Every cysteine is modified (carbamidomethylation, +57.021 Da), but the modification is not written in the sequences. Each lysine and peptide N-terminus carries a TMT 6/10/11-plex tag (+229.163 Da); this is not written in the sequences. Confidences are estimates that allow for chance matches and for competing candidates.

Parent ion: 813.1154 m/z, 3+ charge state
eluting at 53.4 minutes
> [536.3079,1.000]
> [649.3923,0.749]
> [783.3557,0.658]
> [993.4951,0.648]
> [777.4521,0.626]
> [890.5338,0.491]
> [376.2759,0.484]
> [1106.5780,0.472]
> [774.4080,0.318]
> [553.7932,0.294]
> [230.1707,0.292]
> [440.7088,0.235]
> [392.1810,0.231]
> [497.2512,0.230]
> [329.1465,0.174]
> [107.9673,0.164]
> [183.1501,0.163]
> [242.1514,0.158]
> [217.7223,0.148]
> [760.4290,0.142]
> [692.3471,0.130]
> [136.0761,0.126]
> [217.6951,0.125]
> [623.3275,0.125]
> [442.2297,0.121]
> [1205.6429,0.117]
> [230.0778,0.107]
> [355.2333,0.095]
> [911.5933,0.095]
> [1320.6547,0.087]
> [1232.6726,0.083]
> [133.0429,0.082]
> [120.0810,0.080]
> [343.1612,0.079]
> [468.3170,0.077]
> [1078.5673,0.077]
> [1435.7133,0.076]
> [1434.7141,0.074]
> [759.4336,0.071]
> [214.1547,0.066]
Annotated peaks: 133.0429 -> imm(C(cam)), 136.0761 -> imm(Y), 214.1547 -> int. LQ-CO, 230.0778 -> int. DN, 230.1707 -> cleaved tag, 242.1514 -> int. LQ, 329.1465 -> int. VDN, 343.1612 -> int. DNL, 355.2333 -> int. LLQ, 376.2759 -> y1, 442.2297 -> int. IVDN, 468.3170 -> int. LLQL, 536.3079 -> y2, 623.3275 -> b3, 649.3923 -> y3, 760.4290 -> y4-NH3, 777.4521 -> y4, 783.3557 -> b4, 890.5338 -> y5, 993.4951 -> b6, 1106.5780 -> b7, 1205.6429 -> b8, 1434.7141 -> b10, 1435.7133 -> b10+i
Putative peptide: ETYCPLIVDNLLQLCK (confidence 0.99)
Calculated monoisotopic mass: 2436.3162 Da | Precursor error: +3.3 ppm | Intensity explained: 74% | Backbone bonds with an ion: 11 of 15 | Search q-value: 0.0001 | Precursor neutral mass: 2436.324 Da

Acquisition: Sample origin: Rattus norvegicus. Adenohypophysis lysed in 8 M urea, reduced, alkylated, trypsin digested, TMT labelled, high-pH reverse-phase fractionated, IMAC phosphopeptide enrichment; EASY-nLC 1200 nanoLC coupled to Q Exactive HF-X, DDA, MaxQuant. Sample details: material: adenohypophysis; multiplexed conditions: negative control and GnRH (gonadorelin) treated. The enzyme used for digestion was trypsin. The method of fragmentation was HCD.